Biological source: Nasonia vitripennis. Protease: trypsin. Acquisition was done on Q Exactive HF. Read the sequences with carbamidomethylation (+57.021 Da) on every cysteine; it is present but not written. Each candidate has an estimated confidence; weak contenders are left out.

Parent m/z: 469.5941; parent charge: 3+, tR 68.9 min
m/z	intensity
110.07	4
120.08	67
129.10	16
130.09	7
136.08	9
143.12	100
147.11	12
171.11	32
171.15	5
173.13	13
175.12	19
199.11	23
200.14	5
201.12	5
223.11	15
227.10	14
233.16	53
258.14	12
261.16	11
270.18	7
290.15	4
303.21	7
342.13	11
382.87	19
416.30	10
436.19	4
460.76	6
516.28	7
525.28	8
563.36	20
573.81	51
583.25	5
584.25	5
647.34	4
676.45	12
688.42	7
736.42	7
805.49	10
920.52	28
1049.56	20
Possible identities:
1. IFPEDEIFLKR	99%
Mass error: -0.1 ppm
Intensity explained: 61%
Bonds covered: 10 of 10
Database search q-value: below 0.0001
Protein: m7GpppX diphosphatase (100121865, A0A7M7GFC5)
Observed mass: 1405.760 Da
Order taken from the database: none
Peak annotations: imm. F at 120.08; y1 at 175.12; PE-CO internal at 199.11; y3-NH3++ at 200.14; PE internal at 227.10; a2 at 233.16; b2 at 261.16; y2 at 303.21; PED internal at 342.13; y9+++ at 382.87; y3 at 416.30; y7++ at 460.76; y8-H2O++ at 516.28; y8++ at 525.28; y4 at 563.36; y9++ at 573.81; PEDEI internal at 584.25; y10++ at 647.34; y5 at 676.45; y6 at 805.49; y7 at 920.52; y8 at 1049.56